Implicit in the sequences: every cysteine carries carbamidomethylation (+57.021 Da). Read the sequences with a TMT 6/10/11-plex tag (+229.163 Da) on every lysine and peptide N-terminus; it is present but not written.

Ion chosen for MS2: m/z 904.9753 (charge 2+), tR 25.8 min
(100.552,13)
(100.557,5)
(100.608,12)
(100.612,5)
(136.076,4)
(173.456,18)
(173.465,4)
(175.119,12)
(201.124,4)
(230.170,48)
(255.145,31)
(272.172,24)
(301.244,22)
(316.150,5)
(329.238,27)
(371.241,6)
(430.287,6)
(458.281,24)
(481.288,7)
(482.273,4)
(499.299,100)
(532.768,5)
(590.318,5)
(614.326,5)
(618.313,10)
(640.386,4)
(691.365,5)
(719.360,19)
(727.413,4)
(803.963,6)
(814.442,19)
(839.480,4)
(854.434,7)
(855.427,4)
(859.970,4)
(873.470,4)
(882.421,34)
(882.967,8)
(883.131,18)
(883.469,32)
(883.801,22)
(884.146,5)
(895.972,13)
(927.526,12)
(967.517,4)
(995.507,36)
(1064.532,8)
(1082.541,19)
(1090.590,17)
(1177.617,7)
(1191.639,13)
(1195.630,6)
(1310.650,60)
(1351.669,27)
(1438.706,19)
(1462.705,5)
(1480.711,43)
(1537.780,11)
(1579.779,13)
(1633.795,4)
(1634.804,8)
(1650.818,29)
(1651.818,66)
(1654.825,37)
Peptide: VECTYISIDQVPR (confidence 99%)
Error: +1.1 ppm; Cleavages seen: 12 of 12; Measured neutral mass: 1807.936 Da; Order not fixed by the main ion series: none
Identified fragments:
(100.552,13) = ?
(100.557,5) = ?
(100.608,12) = ?
(100.612,5) = ?
(136.076,4) = Y immonium
(173.456,18) = ?
(173.465,4) = ?
(175.119,12) = y1
(201.124,4) = int. IS
(230.170,48) = whole tag
(255.145,31) = y2-NH3
(272.172,24) = y2
(301.244,22) = a1
(316.150,5) = int. SID
(329.238,27) = b1
(371.241,6) = y3
(430.287,6) = a2
(458.281,24) = b2
(481.288,7) = y4-H2O
(482.273,4) = y4-NH3
(499.299,100) = y4
(532.768,5) = ?
(590.318,5) = a3
(614.326,5) = y5
(618.313,10) = b3
(640.386,4) = ?
(691.365,5) = a4
(719.360,19) = b4
(727.413,4) = y6
(803.963,6) = ?
(814.442,19) = y7
(839.480,4) = ?
(854.434,7) = a5
(855.427,4) = ?
(859.970,4) = ?
(873.470,4) = ?
(882.421,34) = b5
(882.967,8) = ?
(883.131,18) = ?
(883.469,32) = ?
(883.801,22) = ?
(884.146,5) = ?
(895.972,13) = p-H2O++
(927.526,12) = y8
(967.517,4) = a6
(995.507,36) = b6
(1064.532,8) = b7-H2O
(1082.541,19) = b7
(1090.590,17) = y9
(1177.617,7) = b8-H2O
(1191.639,13) = y10
(1195.630,6) = b8
(1310.650,60) = b9
(1351.669,27) = y11
(1438.706,19) = b10
(1462.705,5) = y12-H2O
(1480.711,43) = y12
(1537.780,11) = b11
(1579.779,13) = ?
(1633.795,4) = ?
(1634.804,8) = ?
(1650.818,29) = ?
(1651.818,66) = ?
(1654.825,37) = ?

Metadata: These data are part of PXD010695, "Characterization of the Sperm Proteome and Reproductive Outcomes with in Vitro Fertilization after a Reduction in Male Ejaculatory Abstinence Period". Sample: Homo sapiens. Cleaved with trypsin. The instrument was Orbitrap Fusion, and the fragmentation method was HCD.